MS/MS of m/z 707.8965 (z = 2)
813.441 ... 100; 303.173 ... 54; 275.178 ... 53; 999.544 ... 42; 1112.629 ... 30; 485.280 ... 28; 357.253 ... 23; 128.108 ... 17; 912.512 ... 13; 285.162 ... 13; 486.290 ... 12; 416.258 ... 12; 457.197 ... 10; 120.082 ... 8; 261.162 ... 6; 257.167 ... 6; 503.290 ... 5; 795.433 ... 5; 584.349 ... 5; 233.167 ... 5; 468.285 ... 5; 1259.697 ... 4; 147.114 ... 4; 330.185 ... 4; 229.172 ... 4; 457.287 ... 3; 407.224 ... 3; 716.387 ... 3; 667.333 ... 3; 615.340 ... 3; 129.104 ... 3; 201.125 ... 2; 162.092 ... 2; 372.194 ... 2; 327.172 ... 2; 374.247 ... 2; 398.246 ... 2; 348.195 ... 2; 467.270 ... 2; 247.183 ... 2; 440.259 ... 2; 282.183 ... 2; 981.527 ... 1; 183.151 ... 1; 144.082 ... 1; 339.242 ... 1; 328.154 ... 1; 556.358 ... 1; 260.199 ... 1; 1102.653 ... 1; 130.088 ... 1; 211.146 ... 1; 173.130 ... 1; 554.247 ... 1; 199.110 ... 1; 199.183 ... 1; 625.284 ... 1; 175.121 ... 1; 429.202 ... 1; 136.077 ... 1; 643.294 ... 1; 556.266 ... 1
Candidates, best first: {"[+42.0106]-LFLSVPTEEPLK": "99%"}
Elemental formula: C67H107N13O20; Explained intensity: 90%; Backbone bonds with an ion: 10 of 11; From protein: GRAM domain-containing protein 2B (GRAMD2B, Q96HH9); Species: Homo sapiens
Peaks accounted for: 147.114 is y1; 260.199 is y2; 357.253 is y3; 615.340 is y5; 716.387 is y6; 813.441 is y7; 407.224 is y7²⁺; 912.512 is y8; 999.544 is y9; 1112.629 is y10; 1259.697 is y11; 303.173 is b2; 416.258 is b3; 503.290 is b4; 129.104 is y1-H2O; 130.088 is y1-NH3; 339.242 is y3-H2O; 468.285 is y4-H2O; 795.433 is y7-H2O; 981.527 is y9-H2O; 285.162 is b2-H2O; 398.246 is b3-H2O; 485.280 is b4-H2O; 584.349 is b5-H2O; 128.108 is a1; 275.178 is a2; 173.130 is int(LS-CO); 183.151 is int(PL-CO); 199.110 is int(PT); 201.125 is int(LS); 211.146 is int(PL); 233.167 is int(FL-CO); 261.162 is int(FL); 328.154 is int(PTE); 330.185 is int(FLS-H2O); 348.195 is int(FLS); 457.197 is int(PTEE); 554.247 is int(PTEEP); 667.333 is int(PTEEPL); 120.082 is imm F

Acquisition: Taxonomy: Homo sapiens. Proteins were digested with trypsin. Method used for fragmentation: HCD.